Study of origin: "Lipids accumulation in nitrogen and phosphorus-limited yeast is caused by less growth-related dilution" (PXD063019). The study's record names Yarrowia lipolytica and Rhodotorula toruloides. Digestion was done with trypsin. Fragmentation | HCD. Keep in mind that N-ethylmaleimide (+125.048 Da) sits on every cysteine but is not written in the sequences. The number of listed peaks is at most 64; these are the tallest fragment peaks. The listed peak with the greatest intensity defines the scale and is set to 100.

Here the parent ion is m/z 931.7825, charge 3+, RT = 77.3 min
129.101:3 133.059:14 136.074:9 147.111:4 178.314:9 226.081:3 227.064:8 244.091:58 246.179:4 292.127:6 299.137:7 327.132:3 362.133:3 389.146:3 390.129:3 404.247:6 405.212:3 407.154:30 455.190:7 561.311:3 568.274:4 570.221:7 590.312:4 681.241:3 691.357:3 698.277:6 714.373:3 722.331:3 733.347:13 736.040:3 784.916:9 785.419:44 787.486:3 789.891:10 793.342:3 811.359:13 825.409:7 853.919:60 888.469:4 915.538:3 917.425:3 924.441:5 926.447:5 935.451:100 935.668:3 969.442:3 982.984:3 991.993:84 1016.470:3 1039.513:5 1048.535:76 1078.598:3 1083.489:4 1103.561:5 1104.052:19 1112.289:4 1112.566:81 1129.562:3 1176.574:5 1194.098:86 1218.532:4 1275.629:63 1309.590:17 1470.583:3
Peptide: DQYYQLIYGALRPENDYTGEGTVK [confident, 99%]
Molecular formula: C125H185N31O42; Calculated mass: 2792.3293 Da; Precursor mass error: -1.3 ppm; Explained intensity: 87%; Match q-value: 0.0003; Measured neutral mass: 2792.326 Da; Residues whose order the peaks leave open: D1-Q2, P13-E14, D16-Y17, G19-E20, G21-T22
Peak annotations:
129.101 3 y1-H2O
133.059 14 unknown
136.074 9 imm Y
147.111 4 y1
178.314 9 unknown
226.081 3 b2-H2O
227.064 8 b2-NH3
244.091 58 b2
246.179 4 y2
292.127 6 int. QY
299.137 7 int. YY-CO
327.132 3 int. YY
362.133 3 unknown
389.146 3 b3-H2O
390.129 3 b3-NH3
404.247 6 y4
405.212 3 int. YQL
407.154 30 b3
455.190 7 int. QYY
561.311 3 unknown
568.274 4 int. YYQL
570.221 7 b4
590.312 4 y6
681.241 3 b5-NH3
691.357 3 y7
698.277 6 b5
714.373 3 unknown
722.331 3 unknown
733.347 13 y13++
736.040 3 unknown
784.916 9 unknown
785.419 44 unknown
787.486 3 unknown
789.891 10 y14++
793.342 3 b6-H2O
811.359 13 b6
825.409 7 y15++
853.919 60 y16++
888.469 4 unknown
915.538 3 unknown
917.425 3 unknown
924.441 5 b7
926.447 5 y17-H2O++
935.451 100 y17++
935.668 3 unknown
969.442 3 y9
982.984 3 y18-H2O++
991.993 84 y18++
1016.470 3 unknown
1039.513 5 y19-H2O++
1048.535 76 y19++
1078.598 3 unknown
1083.489 4 y10
1103.561 5 y20-H2O++
1104.052 19 y20-NH3++
1112.289 4 unknown
1112.566 81 y20++
1129.562 3 unknown
1176.574 5 unknown
1194.098 86 y21++
1218.532 4 unknown
1275.629 63 y22++
1309.590 17 y12
1470.583 3 unknown